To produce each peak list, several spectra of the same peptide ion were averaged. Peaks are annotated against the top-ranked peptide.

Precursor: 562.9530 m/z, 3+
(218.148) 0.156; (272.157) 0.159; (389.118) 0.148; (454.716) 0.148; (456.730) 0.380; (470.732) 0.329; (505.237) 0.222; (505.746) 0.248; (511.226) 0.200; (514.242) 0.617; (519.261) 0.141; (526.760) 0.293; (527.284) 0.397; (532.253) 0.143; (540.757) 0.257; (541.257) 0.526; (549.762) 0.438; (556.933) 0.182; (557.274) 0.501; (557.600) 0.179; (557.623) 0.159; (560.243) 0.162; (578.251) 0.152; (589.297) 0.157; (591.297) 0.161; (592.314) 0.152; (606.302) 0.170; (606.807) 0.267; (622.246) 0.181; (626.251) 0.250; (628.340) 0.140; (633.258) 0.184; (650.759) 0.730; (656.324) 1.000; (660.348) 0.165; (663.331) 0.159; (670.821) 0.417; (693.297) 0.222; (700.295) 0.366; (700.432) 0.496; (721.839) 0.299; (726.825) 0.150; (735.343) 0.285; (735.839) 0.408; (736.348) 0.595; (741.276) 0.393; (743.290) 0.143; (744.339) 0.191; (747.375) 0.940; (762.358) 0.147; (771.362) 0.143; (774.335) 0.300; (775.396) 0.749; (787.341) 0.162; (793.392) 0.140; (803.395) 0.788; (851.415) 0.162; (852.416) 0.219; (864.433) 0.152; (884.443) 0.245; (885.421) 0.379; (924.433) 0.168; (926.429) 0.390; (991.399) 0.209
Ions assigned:
m/z 218.148: y2
m/z 272.157: internal SAL
m/z 470.732: b7++
m/z 505.237: b8-H2O++
m/z 505.746: b8-H2O++ iso1
m/z 514.242: b8++
m/z 527.284: b4
m/z 540.757: b9-H2O++
m/z 541.257: b9-NH3++
m/z 549.762: b9++
m/z 556.933: precursor-H2O+++
m/z 557.274: precursor-NH3+++
m/z 557.600: precursor-NH3+++ iso1
m/z 606.302: b10++
m/z 628.340: a5
m/z 656.324: b5
m/z 660.348: y6
m/z 670.821: b11++
m/z 726.825: b12-NH3++
m/z 735.343: b12++
m/z 735.839: b12++ iso1
m/z 736.348: b12++ iso2
m/z 747.375: y7
m/z 762.358: b13-NH3++
m/z 775.396: a6
m/z 803.395: b6
m/z 884.443: y8
Possible peptides: {"RELQEFHSALEEAK": 0.99}
Mods: none
Formula: C73H115N21O25
Theoretical neutral mass: 1685.8373 Da
Matched intensity: 54%
Order not shown by the fragments: R1-Q4, A13-K14

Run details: Organism of origin: Zea mays. Peptide fragmentation: CID.